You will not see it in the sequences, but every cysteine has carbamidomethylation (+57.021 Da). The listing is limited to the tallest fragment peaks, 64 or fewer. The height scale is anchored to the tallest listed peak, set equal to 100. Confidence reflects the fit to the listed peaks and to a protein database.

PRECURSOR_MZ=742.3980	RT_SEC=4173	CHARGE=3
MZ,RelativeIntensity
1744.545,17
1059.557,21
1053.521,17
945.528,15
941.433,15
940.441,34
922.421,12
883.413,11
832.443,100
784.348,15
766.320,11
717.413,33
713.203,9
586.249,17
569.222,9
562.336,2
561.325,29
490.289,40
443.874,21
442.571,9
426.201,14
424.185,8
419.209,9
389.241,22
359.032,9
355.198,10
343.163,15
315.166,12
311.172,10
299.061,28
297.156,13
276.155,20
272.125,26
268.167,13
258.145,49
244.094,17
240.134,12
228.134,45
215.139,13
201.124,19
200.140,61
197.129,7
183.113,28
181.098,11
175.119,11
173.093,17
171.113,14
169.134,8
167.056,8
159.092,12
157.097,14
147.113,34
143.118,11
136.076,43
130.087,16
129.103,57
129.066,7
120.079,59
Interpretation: AN[Deamidated]GVENPTVGLLNIDGVATIEK, probability 95%
Modifications: deamidation on N2
Elemental formula: C96H161N25O35
Calculated mass: 2224.1587 Da
Precursor error: +6.1 ppm
Intensity explained: 69%
Bond coverage: 15 of 21
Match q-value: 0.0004
Protein match: Glycine reductase (HMPREF9195_01245, A0AA87NS86)
Protein positions: 154-175
Measured neutral mass: 2224.172 Da
Annotation: 129.103 y1-H2O; 130.087 y1-NH3; 143.118 internal-GL-CO; 147.113 y1; 157.097 internal-GV; 171.113 internal-GL; 173.093 internal-AT; 183.113 internal-TV-H2O; 197.129 internal-TI-H2O; 200.140 internal-LN-CO; 201.124 internal-TV; 215.139 internal-TI; 228.134 internal-LN; 244.094 b3; 258.145 y2-H2O; 272.125 internal-N[Deamidated]GV; 276.155 y2; 315.166 a4; 343.163 b4; 355.198 internal-PTVG; 389.241 y3; 490.289 y4; 561.325 y5; 569.222 b6-NH3; 586.249 b6; 717.413 y7; 784.348 b8; 832.443 y8; 883.413 b9; 922.421 b10-H2O; 940.441 b10; 945.528 y9; 1053.521 b11

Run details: Experimental condition: material: cell pellet. The enzyme used for digestion was trypsin. Spectrometer: Q Exactive.